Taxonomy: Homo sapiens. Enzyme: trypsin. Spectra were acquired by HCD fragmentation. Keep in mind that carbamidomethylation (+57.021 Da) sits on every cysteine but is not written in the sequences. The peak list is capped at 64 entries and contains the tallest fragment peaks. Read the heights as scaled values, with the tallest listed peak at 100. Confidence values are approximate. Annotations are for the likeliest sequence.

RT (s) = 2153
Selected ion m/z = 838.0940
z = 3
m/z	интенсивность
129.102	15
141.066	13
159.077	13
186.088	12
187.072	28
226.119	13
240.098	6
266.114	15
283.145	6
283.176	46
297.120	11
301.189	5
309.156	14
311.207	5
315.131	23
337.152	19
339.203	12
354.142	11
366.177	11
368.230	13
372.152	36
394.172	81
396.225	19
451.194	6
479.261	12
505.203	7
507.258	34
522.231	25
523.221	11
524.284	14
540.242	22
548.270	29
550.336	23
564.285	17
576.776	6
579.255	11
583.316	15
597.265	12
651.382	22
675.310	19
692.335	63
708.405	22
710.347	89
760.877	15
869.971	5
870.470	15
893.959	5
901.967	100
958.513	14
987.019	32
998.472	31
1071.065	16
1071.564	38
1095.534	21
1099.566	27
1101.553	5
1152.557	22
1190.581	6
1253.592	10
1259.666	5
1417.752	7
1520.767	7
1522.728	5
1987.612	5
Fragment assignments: 301.189 y3+ +GPK | 583.316 y6+ +GPQ | 998.472 y10+ | 1095.534 y11+ +P | 548.270 y11++ | 1152.557 y12+ +G | 576.776 y12++ | 1253.592 y13+ +T | 1520.767 y16+ +PGL | 760.877 y16++ | 901.967 y19++ +PGK | 958.513 y20++ +L | 987.019 y21++ +G | 1071.065 y23++ +PA | 1099.566 y24++ +G | 187.072 b2+ +GE | 315.131 b3+ +Q | 372.152 b4+ +G | 540.242 b6+ +PA | 597.265 b7+ +G | 710.347 b8+ +L | 1259.666 b14+ | 1417.752 b16+ +TG | 129.102 y1-H2O+ | 283.176 y3-H2O+ | 869.971 y19-CH4SO++ | 297.120 b3-H2O+ | 354.142 b4-H2O+ | 451.194 b5-H2O+ | 522.231 b6-H2O+ | 523.221 b6-NH3+ | 579.255 b7-H2O+ | 692.335 b8-H2O+ | 1071.564 b12-H2O+ | 159.077 a2+ | 186.088 internal-QG | 226.119 internal-PQ | 309.156 internal-GPPG | 339.203 internal-PAGL | 366.177 internal-PPGN | 550.336 internal-PGKPGL
Ranked matches:
  GEQGPAGLPGKPGLTGPPGNM[+15.9949]GPQGPK - confident
Mods: oxidation on M21
Elemental formula: C108H174N32O35S
Error: +2.5 ppm
Explained intensity: 71%
Cleavages seen: 13 of 26
Protein's organism: Homo sapiens
Order not fixed by the main ion series: G1-E2, P5-A6, P9-K11, P12-L14, P18-M21, G22-Q24, G25-K27